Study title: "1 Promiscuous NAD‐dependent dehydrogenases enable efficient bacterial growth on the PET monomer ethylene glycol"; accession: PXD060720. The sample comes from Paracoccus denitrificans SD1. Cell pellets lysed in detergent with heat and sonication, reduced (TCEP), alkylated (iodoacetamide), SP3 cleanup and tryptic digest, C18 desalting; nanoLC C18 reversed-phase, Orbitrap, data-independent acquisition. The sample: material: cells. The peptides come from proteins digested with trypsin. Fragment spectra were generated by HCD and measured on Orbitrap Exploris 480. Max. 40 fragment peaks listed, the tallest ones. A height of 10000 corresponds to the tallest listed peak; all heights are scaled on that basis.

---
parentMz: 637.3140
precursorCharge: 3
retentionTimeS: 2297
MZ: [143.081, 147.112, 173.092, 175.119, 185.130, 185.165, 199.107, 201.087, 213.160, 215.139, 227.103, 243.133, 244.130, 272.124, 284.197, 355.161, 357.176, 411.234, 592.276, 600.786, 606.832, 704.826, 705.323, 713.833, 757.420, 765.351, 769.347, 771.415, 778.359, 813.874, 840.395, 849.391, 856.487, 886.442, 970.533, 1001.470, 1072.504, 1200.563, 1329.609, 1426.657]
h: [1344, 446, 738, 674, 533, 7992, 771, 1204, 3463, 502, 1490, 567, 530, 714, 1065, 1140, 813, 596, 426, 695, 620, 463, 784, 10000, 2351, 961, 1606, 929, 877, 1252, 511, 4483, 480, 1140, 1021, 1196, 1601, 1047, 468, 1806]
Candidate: VIAAEPEQADDAYRSFK 99%
Mods: none | Theoretical neutral mass: 1908.9218 Da | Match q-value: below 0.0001 | Protein's organism: Paracoccus denitrificans | Precursor neutral mass: 1908.920 Da
Peak assignments: 143.081 (AA internal) | 147.112 (y_1) | 173.092 (AE-CO internal) | 185.130 (IA internal) | 185.165 (a_2) | 199.107 (EP-CO internal) | 201.087 (AE internal) | 213.160 (b_2) | 227.103 (EP internal) | 272.124 (AAE internal) | 284.197 (b_3) | 355.161 (PEQ internal) | 592.276 (y_10-NH3++) | 600.786 (y_10++) | 704.826 (y_12-H2O++) | 705.323 (y_12-NH3++) | 713.833 (y_12++) | 769.347 (y_13-H2O++) | 771.415 (y_6) | 778.359 (y_13++) | 813.874 (y_14++) | 849.391 (y_15++) | 886.442 (y_7) | 1001.470 (y_8) | 1072.504 (y_9) | 1200.563 (y_10) | 1329.609 (y_11) | 1426.657 (y_12)